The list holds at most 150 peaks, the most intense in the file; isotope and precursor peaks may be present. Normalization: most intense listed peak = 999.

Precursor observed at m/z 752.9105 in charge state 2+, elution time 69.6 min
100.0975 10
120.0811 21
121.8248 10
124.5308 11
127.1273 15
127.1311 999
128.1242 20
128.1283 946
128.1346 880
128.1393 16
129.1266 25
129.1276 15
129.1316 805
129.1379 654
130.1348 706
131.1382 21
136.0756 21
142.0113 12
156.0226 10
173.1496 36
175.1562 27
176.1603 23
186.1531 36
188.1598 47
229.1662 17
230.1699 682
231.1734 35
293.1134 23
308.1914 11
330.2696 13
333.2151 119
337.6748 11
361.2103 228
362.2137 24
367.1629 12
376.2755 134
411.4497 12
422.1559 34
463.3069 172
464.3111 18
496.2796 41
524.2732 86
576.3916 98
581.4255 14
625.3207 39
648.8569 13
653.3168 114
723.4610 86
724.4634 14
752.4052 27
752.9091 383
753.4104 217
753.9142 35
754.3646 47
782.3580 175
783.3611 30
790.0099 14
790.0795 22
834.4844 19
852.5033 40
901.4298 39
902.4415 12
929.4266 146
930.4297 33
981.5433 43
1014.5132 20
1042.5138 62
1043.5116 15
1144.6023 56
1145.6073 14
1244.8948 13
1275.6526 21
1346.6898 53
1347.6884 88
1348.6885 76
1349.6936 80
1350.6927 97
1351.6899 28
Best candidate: [TMT6plex]-MYEEFLSK[TMT6plex] 99%
Mods: a TMT 6/10/11-plex tag on the N-terminus and a TMT 6/10/11-plex tag on K8 | Formula: C64[13C]8H111N11[15N]2O19S | Matched intensity: 91% | Bond coverage: 7 of 7 | Protein match: cAMP-dependent protein kinase type I-alpha regulatory subunit (PRKAR1A, G1TDN4) | Position in protein: 245-252 | Organism: Oryctolagus cuniculus | Neutral mass: 1503.806 Da | Order taken from the database: none
Marked peaks: immonium F at 120.0811 | reporter at 127.1273 | reporter at 127.1311 | reporter at 128.1242 | reporter at 128.1283 | reporter at 128.1346 | reporter at 128.1393 | reporter at 129.1266 | reporter at 129.1276 | reporter at 129.1316 | reporter at 129.1379 | reporter at 130.1348 | reporter at 131.1382 | immonium Y at 136.0756 | cleaved tag at 230.1699 | cleaved tag isotope at 231.1734 | YE internal at 293.1134 | a1 at 333.2151 | b1 at 361.2103 | b1 isotope at 362.2137 | y1 at 376.2755 | YEE internal at 422.1559 | y2 at 463.3069 | y2 isotope at 464.3111 | a2 at 496.2796 | b2 at 524.2732 | y3 at 576.3916 | a3 at 625.3207 | b3 at 653.3168 | y4 at 723.4610 | y4 isotope at 724.4634 | p 2+ at 752.9091 | p 2+ isotope at 753.4104 | p 2+ 2nd isotope at 753.9142 | a4 at 754.3646 | b4 at 782.3580 | b4 isotope at 783.3611 | y5-H2O at 834.4844 | y5 at 852.5033 | a5 at 901.4298 | b5 at 929.4266 | b5 isotope at 930.4297 | y6 at 981.5433 | a6 at 1014.5132 | b6 at 1042.5138 | b6 isotope at 1043.5116 | y7 at 1144.6023 | y7 isotope at 1145.6073

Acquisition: Sample species: Oryctolagus cuniculus. Sample details: strain: New Zealand White; material: left ventricular myocardium; tmt channels: daunorubicin-treated and saline control, 3 animals each. Cleavage enzyme: trypsin. Note that the data were acquired on Q Exactive with HCD fragmentation.